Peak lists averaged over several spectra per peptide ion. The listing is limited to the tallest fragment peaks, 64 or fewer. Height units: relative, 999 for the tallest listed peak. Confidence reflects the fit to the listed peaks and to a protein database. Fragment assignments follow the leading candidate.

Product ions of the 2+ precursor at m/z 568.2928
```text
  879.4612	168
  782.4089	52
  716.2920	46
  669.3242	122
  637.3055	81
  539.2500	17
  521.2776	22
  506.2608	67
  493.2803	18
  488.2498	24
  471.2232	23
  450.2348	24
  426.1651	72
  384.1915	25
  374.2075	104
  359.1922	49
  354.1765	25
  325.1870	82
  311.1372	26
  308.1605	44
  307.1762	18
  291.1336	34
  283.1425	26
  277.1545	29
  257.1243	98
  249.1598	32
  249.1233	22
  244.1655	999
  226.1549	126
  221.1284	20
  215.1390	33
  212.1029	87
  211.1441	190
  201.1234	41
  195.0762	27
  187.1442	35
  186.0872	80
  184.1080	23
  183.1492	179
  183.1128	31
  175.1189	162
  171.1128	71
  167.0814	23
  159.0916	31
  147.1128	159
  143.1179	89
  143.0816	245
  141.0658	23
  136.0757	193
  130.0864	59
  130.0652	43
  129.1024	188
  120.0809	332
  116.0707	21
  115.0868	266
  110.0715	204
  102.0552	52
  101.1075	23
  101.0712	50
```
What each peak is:
147.1128	y(1)
244.1655	y(2)
359.1922	y(3)
506.2608	y(4)
669.3242	y(5)
782.4089	y(6)
879.4612	y(7)
143.0816	b(2)
257.1243	b(3)
354.1765	b(4)
129.1024	y(1)-H2O
130.0864	y(1)-NH3
226.1549	y(2)-H2O
488.2498	y(4)-H2O
450.2348	b(5)-NH3
115.0868	a(2)
183.1492	int(PL-CO)
184.1080	int(NP-CO)
186.0872	int(AN)
211.1441	int(PL)
212.1029	int(NP)
249.1598	int(LY-CO)
277.1545	int(LY)
283.1425	int(ANP)
311.1372	int(YF)
325.1870	int(NPL)
374.2075	int(PLY)
426.1651	int(YFD)
521.2776	int(PLYF)
539.2500	int(LYFD)
101.1075	imm(K)
120.0809	imm(F)
136.0757	imm(Y)
First choice: AANPLYFDPK - confident, 99%
Formula: C54H78N12O15
Bonds covered: 8 of 9
Species: Escherichia coli
Stretches of unproven order: none

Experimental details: Organism of origin: Escherichia coli. Precursor fragmentation: HCD.